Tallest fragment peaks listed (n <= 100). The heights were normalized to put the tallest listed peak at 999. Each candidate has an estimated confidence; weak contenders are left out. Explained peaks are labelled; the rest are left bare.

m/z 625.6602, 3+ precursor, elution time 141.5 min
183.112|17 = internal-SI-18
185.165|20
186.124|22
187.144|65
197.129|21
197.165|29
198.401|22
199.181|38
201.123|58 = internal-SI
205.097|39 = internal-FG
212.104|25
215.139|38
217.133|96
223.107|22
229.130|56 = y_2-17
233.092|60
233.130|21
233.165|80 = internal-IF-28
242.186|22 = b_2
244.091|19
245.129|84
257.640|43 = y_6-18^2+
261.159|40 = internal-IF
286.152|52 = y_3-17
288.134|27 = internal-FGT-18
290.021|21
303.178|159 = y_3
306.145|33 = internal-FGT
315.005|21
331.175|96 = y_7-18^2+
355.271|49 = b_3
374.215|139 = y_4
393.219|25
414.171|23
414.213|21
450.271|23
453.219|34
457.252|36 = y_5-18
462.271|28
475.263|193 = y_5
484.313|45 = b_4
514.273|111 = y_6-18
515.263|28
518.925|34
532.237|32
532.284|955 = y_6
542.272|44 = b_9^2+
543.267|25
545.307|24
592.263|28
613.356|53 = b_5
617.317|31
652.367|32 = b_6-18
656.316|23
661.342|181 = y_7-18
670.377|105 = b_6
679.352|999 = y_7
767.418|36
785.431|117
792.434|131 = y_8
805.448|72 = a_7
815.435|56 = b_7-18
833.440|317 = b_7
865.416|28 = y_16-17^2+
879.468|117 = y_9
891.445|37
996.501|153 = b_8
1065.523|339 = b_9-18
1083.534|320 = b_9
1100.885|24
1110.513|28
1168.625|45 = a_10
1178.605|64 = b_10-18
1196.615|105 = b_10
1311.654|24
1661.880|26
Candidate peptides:
1) KLIEEGYYSIFGTAGAR (99%)
Modifications: none
Elemental formula: C86H131N21O26
Explained intensity: 81%
Cleavages seen: 13 of 16
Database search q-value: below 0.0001
Protein match: Aconitate hydratase B (acn, Q8KEY9)
Species: Chlorobaculum tepidum

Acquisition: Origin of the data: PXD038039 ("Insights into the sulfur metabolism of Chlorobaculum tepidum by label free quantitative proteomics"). The origin of the sample is Chlorobaculum tepidum TLS. Recorded for this sample: material: whole cell lysate; time: 40 hours post incubation. Proteolysis: trypsin. The experiment used HCD for fragmentation.